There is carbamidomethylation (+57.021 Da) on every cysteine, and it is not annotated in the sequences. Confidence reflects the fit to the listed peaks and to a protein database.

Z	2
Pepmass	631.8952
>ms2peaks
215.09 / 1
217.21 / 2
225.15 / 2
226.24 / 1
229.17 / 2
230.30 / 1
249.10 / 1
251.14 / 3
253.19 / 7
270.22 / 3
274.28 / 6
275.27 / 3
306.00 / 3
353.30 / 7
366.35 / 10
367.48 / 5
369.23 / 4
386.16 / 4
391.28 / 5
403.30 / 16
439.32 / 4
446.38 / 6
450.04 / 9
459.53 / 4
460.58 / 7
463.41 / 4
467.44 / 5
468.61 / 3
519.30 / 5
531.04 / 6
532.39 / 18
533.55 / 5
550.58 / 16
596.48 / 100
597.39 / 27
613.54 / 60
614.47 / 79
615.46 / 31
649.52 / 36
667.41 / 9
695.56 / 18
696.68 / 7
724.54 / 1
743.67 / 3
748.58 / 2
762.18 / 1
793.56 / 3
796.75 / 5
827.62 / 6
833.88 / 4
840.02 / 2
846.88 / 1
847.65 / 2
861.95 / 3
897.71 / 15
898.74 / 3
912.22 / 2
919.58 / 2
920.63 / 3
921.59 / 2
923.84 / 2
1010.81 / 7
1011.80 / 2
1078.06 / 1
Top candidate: (+26)-ILITTVPPNLR
Certainty: 85%
Not ruled out: none in contention
Theoretical neutral mass: 1261.7758 Da
Explained intensity: 45%
Bond coverage: 5 of 10
From protein: Interleukin enhancer-binding factor 2 (ILF2, Q12905)
Location: 175-185
Taxon: Homo sapiens
Residues whose order the peaks leave open: I1-L2, P7-R11
Identified fragments:
b2+	253.19
y2-H2O+	270.22
b3+	366.35
a4+	439.32
b4+	467.44
b5-H2O+	550.58
y5+	596.48
y5+ iso1	597.39
b6-H2O+	649.52
b6+	667.41
y6+	695.56
y6+ iso1	696.68
y7+	796.75
y8+	897.71
y8+ iso1	898.74
y9+	1010.81
y9+ iso1	1011.80

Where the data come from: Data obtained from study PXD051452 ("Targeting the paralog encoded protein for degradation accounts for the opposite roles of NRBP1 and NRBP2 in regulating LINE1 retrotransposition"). The sample was sourced from Homo sapiens. Sample details: strain: MCF-7; material: cells; extract: immunoprecipitate, in-gel trypsin digest. Digestion was done with trypsin. The fragment scans are low resolution (about ±0.5 m/z).